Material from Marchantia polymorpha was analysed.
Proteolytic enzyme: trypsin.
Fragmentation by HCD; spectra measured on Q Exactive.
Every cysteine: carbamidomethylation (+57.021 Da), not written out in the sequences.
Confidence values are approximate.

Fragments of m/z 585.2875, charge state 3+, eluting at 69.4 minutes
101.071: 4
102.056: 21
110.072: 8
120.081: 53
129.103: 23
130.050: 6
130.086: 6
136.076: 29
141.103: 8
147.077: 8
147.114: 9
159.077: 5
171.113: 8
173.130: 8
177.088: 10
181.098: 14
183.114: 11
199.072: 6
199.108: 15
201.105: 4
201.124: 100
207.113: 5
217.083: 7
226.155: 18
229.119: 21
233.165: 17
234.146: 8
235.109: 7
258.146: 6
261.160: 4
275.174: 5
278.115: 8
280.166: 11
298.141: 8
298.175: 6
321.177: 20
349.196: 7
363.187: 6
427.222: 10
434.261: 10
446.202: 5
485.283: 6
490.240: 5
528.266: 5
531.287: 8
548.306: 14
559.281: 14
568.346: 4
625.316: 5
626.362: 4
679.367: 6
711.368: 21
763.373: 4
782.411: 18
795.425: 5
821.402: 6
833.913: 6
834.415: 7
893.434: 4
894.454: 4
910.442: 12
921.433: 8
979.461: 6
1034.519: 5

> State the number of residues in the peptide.
Length: 16 residues.

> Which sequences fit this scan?
DLPTVETSEAYNISSK
Chance of being right: 99%

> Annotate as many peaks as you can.
102.056 (Imm-E) | 129.103 (y1-18) | 130.086 (y1-17) | 136.076 (Imm-Y) | 147.114 (y1) | 171.113 (PT-28 internal) | 181.098 (PT-18 internal) | 199.072 (SE-18 internal) | 199.108 (PT internal) | 201.124 (a2) | 207.113 (AY-28 internal) | 217.083 (SE internal) | 229.119 (b2) | 234.146 (y2) | 235.109 (AY internal) | 278.115 (YN internal) | 298.175 (a3) | 321.177 (y3) | 427.222 (b4) | 434.261 (y4) | 528.266 (PTVET internal) | 531.287 (y5-17) | 548.306 (y5) | 711.368 (y6) | 763.373 (y14^2) | 782.411 (y7) | 893.434 (y8-18)

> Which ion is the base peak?
m/z: 201.124 | Ion: a2 | Description: the first 2 residues (DL), charge 1+, minus CO

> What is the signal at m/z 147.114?
m/z 147.114 is identified as y1, representing the last residue (K), charge 1+.

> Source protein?
J domain-containing protein (AXG93_2189s1230, A0A176WQV3), residues 344 to 359.

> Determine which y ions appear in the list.
y1, y2, y3, y4, y5, y6, y7 and y14.